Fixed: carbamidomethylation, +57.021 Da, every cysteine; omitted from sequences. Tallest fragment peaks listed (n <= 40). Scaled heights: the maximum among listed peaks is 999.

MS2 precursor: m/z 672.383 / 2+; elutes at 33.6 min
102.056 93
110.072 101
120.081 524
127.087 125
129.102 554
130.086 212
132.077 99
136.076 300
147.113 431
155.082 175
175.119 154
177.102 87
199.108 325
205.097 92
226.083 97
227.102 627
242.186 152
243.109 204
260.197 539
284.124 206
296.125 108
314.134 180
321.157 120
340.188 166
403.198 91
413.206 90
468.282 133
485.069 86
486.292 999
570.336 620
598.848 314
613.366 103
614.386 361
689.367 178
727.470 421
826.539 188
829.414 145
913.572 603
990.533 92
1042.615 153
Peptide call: FGPESVLKPELK
P(correct): 99%
Runners-up: none close
Explained intensity: 83% | Cleavages seen: 10 of 11 | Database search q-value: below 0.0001 | Stretches of unproven order: P9-E10
Assigned peaks: 102.056 -> imm(E); 120.081 -> imm(F); 127.087 -> internal GP-CO; 129.102 -> y1-H2O; 130.086 -> y1-NH3; 147.113 -> y1; 155.082 -> internal GP; 177.102 -> a2; 199.108 -> internal PE-CO; 205.097 -> b2; 227.102 -> internal PE; 242.186 -> y2-H2O; 260.197 -> y2; 284.124 -> internal GPE; 296.125 -> internal PES-H2O; 314.134 -> internal PES; 340.188 -> internal PEL; 413.206 -> internal PESV; 468.282 -> y4-H2O; 486.292 -> y4; 570.336 -> y10^2+; 598.848 -> y11^2+; 614.386 -> y5; 727.470 -> y6; 826.539 -> y7; 913.572 -> y8; 1042.615 -> y9

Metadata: Protease used: trypsin. Tandem mass spectra were obtained on Q Exactive HF by means of HCD fragmentation.